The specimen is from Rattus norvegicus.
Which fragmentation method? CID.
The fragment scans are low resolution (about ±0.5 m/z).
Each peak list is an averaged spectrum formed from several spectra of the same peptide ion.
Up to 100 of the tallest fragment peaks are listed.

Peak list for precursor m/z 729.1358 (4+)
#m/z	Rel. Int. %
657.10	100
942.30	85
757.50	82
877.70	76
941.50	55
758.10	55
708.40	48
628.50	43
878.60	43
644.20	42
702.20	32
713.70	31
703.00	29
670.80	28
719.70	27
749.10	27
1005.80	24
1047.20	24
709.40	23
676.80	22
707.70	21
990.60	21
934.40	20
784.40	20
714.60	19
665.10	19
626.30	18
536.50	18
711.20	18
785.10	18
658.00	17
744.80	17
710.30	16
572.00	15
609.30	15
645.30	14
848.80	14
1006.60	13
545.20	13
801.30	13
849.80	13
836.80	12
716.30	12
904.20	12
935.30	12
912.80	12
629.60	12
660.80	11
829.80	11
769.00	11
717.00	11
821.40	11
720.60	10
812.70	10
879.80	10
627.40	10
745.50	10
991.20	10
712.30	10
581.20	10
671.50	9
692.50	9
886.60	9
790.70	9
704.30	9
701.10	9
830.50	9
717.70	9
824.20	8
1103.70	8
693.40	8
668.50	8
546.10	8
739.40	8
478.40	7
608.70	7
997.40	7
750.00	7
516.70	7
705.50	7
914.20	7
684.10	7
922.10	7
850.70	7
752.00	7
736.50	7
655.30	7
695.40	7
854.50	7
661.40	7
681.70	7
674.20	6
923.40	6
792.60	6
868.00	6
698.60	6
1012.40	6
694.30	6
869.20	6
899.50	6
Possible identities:
1. LSDQTVLFQGAGEAALGIAHLIVMAMEK 99%
Modified residues: none; Chemical formula: C129H213N33O39S2; Monoisotopic mass: 2912.5140 Da; Explained intensity: 41%; Bond coverage: 16 of 27; Protein: NADP-dependent malic enzyme (Me1, P13697); Residues: 292-319; Protein's organism: Rattus norvegicus
Peaks accounted for:
| m/z | ion |
|---|---|
| 478.40 | y4 |
| 545.20 | b5 |
| 609.30 | y5 |
| 626.30 | b6-H2O |
| 628.50 | y11^2+ or y19^3+ |
| 644.20 | b6 |
| 645.30 | b6 M+1 |
| 657.10 | y12^2+ |
| 708.40 | y6 |
| 739.40 | b7-H2O |
| 744.80 | b15^2+ |
| 749.10 | y14^2+ |
| 757.50 | b7 or y22^3+ |
| 784.40 | y15^2+ |
| 821.40 | y7 |
| 877.70 | y17^2+ |
| 886.60 | b18^2+ |
| 922.10 | b19^2+ |
| 934.40 | y8 |
| 935.30 | y8 M+1 |
| 941.50 | y19^2+ |
| 990.60 | b20^2+ |
| 1005.80 | y20^2+ |
| 1047.20 | b21^2+ |
| 1103.70 | b22^2+ |